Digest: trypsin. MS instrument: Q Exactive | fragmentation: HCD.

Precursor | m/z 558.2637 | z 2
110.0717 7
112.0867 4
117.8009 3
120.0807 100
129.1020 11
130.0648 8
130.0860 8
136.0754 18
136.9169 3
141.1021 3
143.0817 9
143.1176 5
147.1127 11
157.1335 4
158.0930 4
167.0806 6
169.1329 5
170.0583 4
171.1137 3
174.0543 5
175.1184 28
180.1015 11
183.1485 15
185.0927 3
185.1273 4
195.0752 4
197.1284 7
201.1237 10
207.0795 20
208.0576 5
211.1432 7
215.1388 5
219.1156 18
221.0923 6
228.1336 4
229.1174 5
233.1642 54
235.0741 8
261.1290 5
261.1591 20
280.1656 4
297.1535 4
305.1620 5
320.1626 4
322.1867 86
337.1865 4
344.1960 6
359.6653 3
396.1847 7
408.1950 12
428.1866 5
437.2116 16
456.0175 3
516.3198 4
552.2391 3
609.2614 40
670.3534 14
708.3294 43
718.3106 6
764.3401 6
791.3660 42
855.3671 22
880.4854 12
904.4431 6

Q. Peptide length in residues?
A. 9 amino acid residues.

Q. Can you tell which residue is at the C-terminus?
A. R (arginine).

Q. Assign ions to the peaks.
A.
175.1184	y1 +R
322.1867	y2 +F
437.2116	y3 +D
552.2391	y4 +D
609.2614	y5 +G
708.3294	y6 +V
855.3671	y7 +M(ox)
428.1866	y7 2+
261.1591	b2 +FL
408.1950	b3 +M(ox)
158.0930	y1-NH3
305.1620	y2-NH3
791.3660	y7-CH4SO
396.1847	y7-CH4SO 2+
344.1960	b3-CH4SO
233.1642	a2
112.0867	imm R-NH3
120.0807	imm F

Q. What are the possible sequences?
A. FLM(ox)VGDDFR (confidence 0.99)

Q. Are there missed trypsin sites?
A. There are none.

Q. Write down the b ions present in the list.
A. b2 and b3.